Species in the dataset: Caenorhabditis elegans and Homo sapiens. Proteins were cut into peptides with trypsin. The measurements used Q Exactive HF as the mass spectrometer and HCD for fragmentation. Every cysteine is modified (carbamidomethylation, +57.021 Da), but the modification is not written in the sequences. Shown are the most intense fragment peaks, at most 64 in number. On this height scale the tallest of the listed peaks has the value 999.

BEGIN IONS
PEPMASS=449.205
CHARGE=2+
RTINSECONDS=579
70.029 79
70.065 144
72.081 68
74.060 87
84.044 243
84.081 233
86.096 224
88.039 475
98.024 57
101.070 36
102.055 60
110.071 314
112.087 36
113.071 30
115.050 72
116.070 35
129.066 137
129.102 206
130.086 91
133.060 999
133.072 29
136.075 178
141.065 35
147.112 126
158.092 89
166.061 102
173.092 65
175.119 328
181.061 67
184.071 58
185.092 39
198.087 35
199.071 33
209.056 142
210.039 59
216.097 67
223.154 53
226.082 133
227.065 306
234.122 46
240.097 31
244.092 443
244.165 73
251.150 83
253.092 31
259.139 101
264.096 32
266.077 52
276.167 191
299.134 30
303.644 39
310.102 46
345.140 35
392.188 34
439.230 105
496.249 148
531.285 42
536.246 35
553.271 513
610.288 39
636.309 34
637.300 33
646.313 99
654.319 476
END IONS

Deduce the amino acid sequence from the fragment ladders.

The 2+ precursor ion, m/z 449.205, has neutral mass 896.395 Da.

y ions: C-terminus first, starting mass water plus a proton (19.018):
y1 175.119: +156.101 = R
y2 276.167: +101.048 = T
y3 439.230: +163.063 = Y
y4 496.249: +57.019 = G
y5 553.271: +57.022 = G
y6 654.319: +101.048 = T
From the last y ion up to MH+: 243.08 = a gap consistent with D + Q, or E + N, or G + W

In the b series, reading runs from the N-terminus and begins at a proton (1.007):
b2 244.092: +243.085 = a gap consistent with D + Q, or E + N, or G + W
b3 345.140: +101.048 = T

The steps fix <243.085>TGGYTR, where a mass stands for residues that they leave open.

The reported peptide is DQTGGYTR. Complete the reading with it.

DQ weighs 243.086, for the gap of 243.085.
Peptide mass: 896.399 Da (calculated).

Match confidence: 99%
Ion assignments:
- 553.271: y5
- 654.319: y6
- 88.039: a1
- 244.092: b2
- 175.119: y1
- 227.065: b2-NH3
- 84.044: imm. Q-NH3
- 276.167: y2
- 136.075: imm. Y
- 496.249: y4
- 226.082: b2-H2O
- 439.230: y3
- 259.139: y2-NH3
- 158.092: y1-NH3
- 74.060: imm. T
- 115.050: int. GG
- 216.097: a2
- 112.087: imm. R-NH3
- 101.070: imm. Q
- 536.246: y5-NH3
- 345.140: b3
- 636.309: y6-H2O